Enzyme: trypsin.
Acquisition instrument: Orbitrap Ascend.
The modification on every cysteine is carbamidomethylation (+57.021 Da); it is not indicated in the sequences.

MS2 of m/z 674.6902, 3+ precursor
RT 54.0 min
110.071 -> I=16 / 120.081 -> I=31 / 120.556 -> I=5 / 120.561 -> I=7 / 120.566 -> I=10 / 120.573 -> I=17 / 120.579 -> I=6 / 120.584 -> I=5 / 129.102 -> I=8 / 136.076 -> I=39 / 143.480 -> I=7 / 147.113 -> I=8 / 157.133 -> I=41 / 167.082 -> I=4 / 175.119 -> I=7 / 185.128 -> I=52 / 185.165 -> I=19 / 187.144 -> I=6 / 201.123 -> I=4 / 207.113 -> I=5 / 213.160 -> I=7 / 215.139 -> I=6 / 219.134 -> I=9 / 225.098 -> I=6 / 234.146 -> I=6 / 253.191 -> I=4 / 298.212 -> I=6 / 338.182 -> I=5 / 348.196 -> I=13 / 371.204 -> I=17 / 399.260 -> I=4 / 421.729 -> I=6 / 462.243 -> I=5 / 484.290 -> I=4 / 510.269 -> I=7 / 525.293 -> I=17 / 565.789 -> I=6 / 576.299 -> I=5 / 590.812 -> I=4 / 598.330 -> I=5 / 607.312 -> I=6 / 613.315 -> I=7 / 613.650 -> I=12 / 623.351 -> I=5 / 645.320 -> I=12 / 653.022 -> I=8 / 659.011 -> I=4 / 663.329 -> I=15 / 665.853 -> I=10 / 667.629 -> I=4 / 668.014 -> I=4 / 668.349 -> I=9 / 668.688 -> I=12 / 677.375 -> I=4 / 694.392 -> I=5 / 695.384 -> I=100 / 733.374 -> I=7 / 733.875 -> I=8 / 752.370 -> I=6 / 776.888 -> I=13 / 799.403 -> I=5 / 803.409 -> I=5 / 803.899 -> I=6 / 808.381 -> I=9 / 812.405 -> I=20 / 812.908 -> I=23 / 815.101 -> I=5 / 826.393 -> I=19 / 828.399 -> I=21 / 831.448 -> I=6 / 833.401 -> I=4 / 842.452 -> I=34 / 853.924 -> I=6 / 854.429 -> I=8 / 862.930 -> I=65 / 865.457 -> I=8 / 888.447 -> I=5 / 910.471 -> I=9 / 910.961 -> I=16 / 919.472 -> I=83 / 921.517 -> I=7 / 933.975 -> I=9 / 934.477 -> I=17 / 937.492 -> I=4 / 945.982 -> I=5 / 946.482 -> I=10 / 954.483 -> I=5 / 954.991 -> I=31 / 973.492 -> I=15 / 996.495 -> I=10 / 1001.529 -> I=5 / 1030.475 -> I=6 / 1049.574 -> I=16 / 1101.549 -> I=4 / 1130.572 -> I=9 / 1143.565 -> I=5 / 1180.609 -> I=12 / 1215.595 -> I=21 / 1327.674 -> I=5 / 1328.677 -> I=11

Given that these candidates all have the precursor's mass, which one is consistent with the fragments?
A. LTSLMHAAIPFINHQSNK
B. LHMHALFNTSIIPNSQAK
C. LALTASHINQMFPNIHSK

Which one? C, LALTASHINQMFPNIHSK. Matching b and y ions: 4 for A, 2 for B and 29 for C.

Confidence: 0.99
Fragment assignments:
147.11 y1
234.15 y2
371.20 y3
484.29 y4
598.33 y5
695.38 y6
348.20 y6^2
842.45 y7
421.73 y7^2
973.49 y8
1101.55 y9
1215.60 y10
1328.68 y11
733.37 y12^2
776.89 y13^2
812.41 y14^2
862.93 y15^2
919.47 y16^2
613.32 y16^3
954.99 y17^2
185.13 b2
298.21 b3
399.26 b4
694.39 b7
921.52 b9
1049.57 b10
525.29 b10^2
1180.61 b11
590.81 b11^2
1327.67 b12
129.10 y1-18
677.38 y6-18
803.41 y14-18^2
803.90 y14-17^2
853.92 y15-18^2
910.47 y16-18^2
910.96 y16-17^2
945.98 y17-18^2
946.48 y17-17^2
157.13 a2
668.69 parent-18^3
187.14 internal LT-28
215.14 internal LT
225.10 internal SH
338.18 internal SHI
462.24 internal PNIH
110.07 imm(H)
120.08 imm(F)
613.65 y16^3 13C
733.88 y12^2 13C
812.91 y14^2 13C
854.43 y15-18^2 13C